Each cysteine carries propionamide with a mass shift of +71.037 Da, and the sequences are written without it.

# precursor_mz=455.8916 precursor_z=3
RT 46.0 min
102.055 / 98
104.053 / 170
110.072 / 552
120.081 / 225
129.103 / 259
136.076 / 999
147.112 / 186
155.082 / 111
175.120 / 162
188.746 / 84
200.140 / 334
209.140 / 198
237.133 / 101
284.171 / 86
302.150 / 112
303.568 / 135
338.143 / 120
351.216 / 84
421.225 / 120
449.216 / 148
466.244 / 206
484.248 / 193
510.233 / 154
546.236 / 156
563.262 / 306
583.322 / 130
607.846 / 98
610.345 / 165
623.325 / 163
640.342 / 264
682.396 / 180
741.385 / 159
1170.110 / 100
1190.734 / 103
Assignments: 102.055 is Imm-E | 110.072 is Imm-H | 120.081 is Imm-F | 129.103 is y(1)-H2O | 136.076 is Imm-Y | 147.112 is y(1) | 155.082 is b(2) | 284.171 is y(2) | 302.150 is b(3) | 338.143 is int. EAH | 421.225 is a(4) | 449.216 is b(4) | 466.244 is y(4)-H2O | 484.248 is y(4) | 546.236 is b(5)-NH3 | 563.262 is b(5) | 583.322 is y(5) | 623.325 is y(6)-NH3 | 640.342 is y(6)
Rank 1: PGFFNYGVEAHK
ID confidence: 0.99
Monoisotopic mass: 1364.6513 Da
Matched intensity: 67%
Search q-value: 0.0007
Observed mass: 1364.653 Da
Termini: one end was not made by the enzyme
Residues whose order the peaks leave open: P1-G2, E9-A10

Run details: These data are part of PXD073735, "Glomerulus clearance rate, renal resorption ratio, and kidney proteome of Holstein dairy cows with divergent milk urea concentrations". Biological source: Bos taurus. Digested with trypsin. Acquisition instrument: Q Exactive HF.